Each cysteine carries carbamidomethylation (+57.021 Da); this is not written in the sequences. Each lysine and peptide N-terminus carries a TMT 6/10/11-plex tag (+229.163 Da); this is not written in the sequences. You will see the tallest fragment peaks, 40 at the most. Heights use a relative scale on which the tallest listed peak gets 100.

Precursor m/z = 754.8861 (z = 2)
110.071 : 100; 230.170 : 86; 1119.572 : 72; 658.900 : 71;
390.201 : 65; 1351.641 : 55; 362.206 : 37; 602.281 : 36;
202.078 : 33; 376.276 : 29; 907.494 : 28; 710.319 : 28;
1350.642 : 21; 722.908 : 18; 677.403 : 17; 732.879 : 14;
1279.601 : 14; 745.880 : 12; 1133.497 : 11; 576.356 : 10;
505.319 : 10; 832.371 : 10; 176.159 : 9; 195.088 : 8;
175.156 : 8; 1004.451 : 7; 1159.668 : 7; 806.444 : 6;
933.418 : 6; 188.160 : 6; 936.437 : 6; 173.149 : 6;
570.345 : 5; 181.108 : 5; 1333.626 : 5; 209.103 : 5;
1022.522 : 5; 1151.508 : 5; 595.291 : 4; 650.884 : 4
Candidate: CPDTETAEK 99%
Formula: C57[13C]8H107N13[15N]2O23S | Error: -1.2 ppm | Matched intensity: 51% | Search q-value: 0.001 | Protein: Chorismate synthase (aroC, A0AAD1DVM8) | Position in protein: 180-188
Marked peaks:
230.17: intact tag
362.21: a1
376.28: y1
390.20: b1
505.32: y2
576.36: y3
602.28: b3
677.40: y4
745.88: p-H2O++
806.44: y5
832.37: b5
907.49: y6
933.42: b6
1004.45: b7
1022.52: y7
1119.57: y8
1133.50: b8

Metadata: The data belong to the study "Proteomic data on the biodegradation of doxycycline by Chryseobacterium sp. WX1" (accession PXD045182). The specimen is from Chryseobacterium sp. P567. Sample details: strain: WX1; material: cells; time: 24 h; medium: doxycycline degradation medium. The protease used was trypsin. Measured on Orbitrap Exploris 480 (HCD).